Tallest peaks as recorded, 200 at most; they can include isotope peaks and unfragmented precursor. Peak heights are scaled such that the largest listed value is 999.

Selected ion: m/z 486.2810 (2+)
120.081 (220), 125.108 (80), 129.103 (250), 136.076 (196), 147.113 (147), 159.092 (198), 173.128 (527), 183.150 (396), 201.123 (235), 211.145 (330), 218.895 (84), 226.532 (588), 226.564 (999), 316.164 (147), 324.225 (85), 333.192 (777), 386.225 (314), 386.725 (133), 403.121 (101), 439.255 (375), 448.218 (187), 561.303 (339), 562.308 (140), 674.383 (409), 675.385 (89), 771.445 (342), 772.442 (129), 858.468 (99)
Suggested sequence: LSPLLDWK
Probability correct: 99%
Modifications: none | Precursor mass error: -1.4 ppm | Share of listed intensity explained: 71% | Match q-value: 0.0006 | Order not shown by the fragments: none
Fragment assignments: 333.192: y_2 | 173.128: a_2 | 674.383: y_5 | 183.150: PL-CO internal | 439.255: PLLD internal | 771.445: y_6 | 561.303: y_4 | 211.145: PL internal | 386.225: y_6++ | 129.103: y_1-H2O | 201.123: b_2 | 159.092: Imm-W | 448.218: y_3 | 147.113: y_1 | 316.164: y_2-NH3 | 562.308: y_4 M+1 | 386.725: y_6++ M+1 | 772.442: y_6 M+1 | 858.468: y_7 | 675.385: y_5 M+1 | 324.225: PLL internal

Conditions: Source organism: Fomitopsis pinicola. Proteolytic enzyme: trypsin. Data acquired on Orbitrap Exploris 480.